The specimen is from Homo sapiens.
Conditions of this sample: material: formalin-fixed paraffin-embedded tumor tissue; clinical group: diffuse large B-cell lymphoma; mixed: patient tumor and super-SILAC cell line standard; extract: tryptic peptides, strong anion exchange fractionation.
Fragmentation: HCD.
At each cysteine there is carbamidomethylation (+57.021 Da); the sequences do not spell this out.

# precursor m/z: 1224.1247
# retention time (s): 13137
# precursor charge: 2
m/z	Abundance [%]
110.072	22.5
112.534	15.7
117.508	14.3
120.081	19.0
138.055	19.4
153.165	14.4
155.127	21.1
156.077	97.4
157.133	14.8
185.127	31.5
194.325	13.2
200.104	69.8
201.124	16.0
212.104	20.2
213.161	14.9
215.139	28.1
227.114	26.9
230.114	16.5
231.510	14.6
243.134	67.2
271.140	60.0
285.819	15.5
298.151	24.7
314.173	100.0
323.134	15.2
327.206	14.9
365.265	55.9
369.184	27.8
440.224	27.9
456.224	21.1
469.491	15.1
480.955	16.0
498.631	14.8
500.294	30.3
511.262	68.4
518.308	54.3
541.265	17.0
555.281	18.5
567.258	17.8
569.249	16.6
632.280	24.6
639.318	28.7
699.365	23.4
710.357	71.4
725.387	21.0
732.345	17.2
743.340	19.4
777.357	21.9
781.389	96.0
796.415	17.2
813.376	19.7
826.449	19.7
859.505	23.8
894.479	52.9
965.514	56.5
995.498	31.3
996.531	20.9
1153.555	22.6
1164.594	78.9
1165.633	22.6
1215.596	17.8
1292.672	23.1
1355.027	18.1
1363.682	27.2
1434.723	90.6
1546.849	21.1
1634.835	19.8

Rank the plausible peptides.
GAAAQGQTQTVAAQAQALAAQAAAAAH 99%

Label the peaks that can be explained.
immonium H: 110.072
y1: 156.077
internal AL-28: 157.133
internal AL: 185.127
b3: 200.104
internal TV: 201.124
internal QT-18: 212.104
y2: 227.114
internal QT: 230.114
b4: 271.140
y3: 298.151
y4: 369.184
y5: 440.224
b6: 456.224
y6: 511.262
b7-17: 567.258
y7: 639.318
y8: 710.357
y9: 781.389
b9: 813.376
y10: 894.479
y11: 965.514
b11-18: 995.498
y21^2: 996.531
y13: 1164.594
precursor-17^2: 1215.596
y14: 1292.672
y15: 1363.682
y16: 1434.723
y18: 1634.835

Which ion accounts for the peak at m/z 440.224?
m/z 440.224, ion y5, the last 5 residues (AAAAH), charge 1+.

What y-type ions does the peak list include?
y1, y2, y3, y4, y5, y6, y7, y8, y9, y10, y11, y13, y14, y15, y16, y18 and y21.